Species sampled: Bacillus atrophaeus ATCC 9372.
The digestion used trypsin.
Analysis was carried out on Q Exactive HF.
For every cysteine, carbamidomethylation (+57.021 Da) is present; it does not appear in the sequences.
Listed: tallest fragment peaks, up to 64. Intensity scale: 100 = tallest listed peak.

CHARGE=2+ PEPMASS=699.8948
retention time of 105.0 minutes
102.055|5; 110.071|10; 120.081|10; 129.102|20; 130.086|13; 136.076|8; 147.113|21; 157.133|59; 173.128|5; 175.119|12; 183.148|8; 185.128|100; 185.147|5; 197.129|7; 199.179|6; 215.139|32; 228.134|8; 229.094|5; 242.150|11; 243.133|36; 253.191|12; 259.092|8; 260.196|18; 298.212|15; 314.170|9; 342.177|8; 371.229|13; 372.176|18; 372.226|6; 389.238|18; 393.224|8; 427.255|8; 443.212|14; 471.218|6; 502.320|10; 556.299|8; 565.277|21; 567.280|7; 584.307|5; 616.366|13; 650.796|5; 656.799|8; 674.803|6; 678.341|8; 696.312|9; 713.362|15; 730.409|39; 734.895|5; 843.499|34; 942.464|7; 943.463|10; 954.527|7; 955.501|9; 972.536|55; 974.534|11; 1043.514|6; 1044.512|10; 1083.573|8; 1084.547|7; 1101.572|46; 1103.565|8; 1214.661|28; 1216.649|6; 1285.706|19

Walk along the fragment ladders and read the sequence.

Precursor m/z = 699.8948, charge = 2+, neutral mass = 1397.775 Da.

Here is the y series, read from the C-terminus and starting from water plus a proton (19.018):
y1 147.113: +128.095 = K
y2 260.196: +113.083 = L/I
y3 389.238: +129.042 = E
y4 502.320: +113.082 = L/I
y5 616.366: +114.046 = N
y6 730.409: +114.043 = N
y7 843.499: +113.090 = L/I
y8 972.536: +129.037 = E
y9 1101.572: +129.036 = E
y10 1214.661: +113.089 = L/I
y11 1285.706: +71.045 = A
The gap from the last y ion to the whole peptide (MH+) is 113.08, which corresponds to L/I

b-ion series, N-terminus onward, starting at 1.007 (a proton):
b2 185.128: +184.121 = a mass that would fit A + L/I
b3 298.212: +113.084 = L/I
b4 427.255: +129.043 = E
b5 556.299: +129.044 = E

The sequence assigned to this spectrum is IALEELNNIELK, and its computed mass is 1397.777 Da. Caveat: nothing in these steps tells L from I.

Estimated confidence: high
What each peak is: {"y1": 147.113, "y2": 260.196, "y3": 389.238, "y4": 502.320, "y5": 616.366, "y6": 730.409, "y7": 843.499, "y8": 972.536, "y9": 1101.572, "y10": 1214.661, "y11": 1285.706, "b2": 185.128, "b3": 298.212, "b4": 427.255, "b5": 556.299, "y1-H2O": 129.102, "y1-NH3": 130.086, "y3-H2O": 371.229, "y8-H2O": 954.527, "y8-NH3": 955.501, "y9-H2O": 1083.573, "y9-NH3": 1084.547, "a2": 157.133, "int(LE-CO)": 215.139, "int(LN)": 228.134, "int(NN)": 229.094, "int(LE)": 243.133, "int(EE)": 259.092, "int(ALE)": 314.170, "int(LNN)": 342.177, "int(LEE)": 372.176, "int(ALEE)": 443.212, "int(ELNN)": 471.218, "immonium E": 102.055}